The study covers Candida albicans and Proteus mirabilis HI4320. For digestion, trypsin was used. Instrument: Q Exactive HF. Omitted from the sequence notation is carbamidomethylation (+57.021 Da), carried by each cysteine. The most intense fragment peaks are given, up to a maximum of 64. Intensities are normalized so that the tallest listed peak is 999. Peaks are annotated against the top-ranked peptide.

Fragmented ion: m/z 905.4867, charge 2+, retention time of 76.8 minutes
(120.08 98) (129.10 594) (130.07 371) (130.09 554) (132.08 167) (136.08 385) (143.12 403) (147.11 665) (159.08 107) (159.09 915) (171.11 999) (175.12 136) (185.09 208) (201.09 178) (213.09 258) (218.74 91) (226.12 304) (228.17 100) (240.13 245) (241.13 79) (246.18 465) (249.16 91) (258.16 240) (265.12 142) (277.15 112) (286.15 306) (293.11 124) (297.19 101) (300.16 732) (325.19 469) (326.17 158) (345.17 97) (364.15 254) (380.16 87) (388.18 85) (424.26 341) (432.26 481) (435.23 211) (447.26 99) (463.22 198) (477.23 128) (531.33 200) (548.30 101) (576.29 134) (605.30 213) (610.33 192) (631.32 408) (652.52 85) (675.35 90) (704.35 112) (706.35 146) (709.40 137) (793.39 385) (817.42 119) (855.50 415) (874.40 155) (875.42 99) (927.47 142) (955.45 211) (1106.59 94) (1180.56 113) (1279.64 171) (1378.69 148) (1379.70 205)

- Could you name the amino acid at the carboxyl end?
  Lysine, K.

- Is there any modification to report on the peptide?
  No.

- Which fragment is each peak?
  147.11 y1
246.18 y2
432.26 y3
531.33 y4
855.50 y7
1106.59 y9
171.11 b2
300.16 b3
463.22 b4
576.29 b5
704.35 b6
955.45 b8
1180.56 b10
1279.64 b11
1378.69 b12
129.10 y1-H2O
130.09 y1-NH3
228.17 y2-H2O
631.32 b11-H2O^2+
143.12 a2
548.30 a5
927.47 a8
201.09 AE internal
226.12 PQ internal
258.16 VW-CO internal
265.12 EY-CO internal
277.15 YL internal
286.15 VW internal
293.11 EY internal
325.19 PQV internal
364.15 AEY internal
380.16 QNH internal
610.33 PQVVW internal
709.40 PQVVWV internal
136.08 imm Y
159.09 imm W
1379.70 b12 isotope

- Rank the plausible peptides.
  VAEYLQNHPQVVWVK
How sure: 0.99
Alternative assignments: none close

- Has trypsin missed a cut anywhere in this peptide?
  Count: 0.

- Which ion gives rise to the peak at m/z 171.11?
  m/z: 171.11 | Ion: b2 | Description: the first 2 residues (VA), charge 1+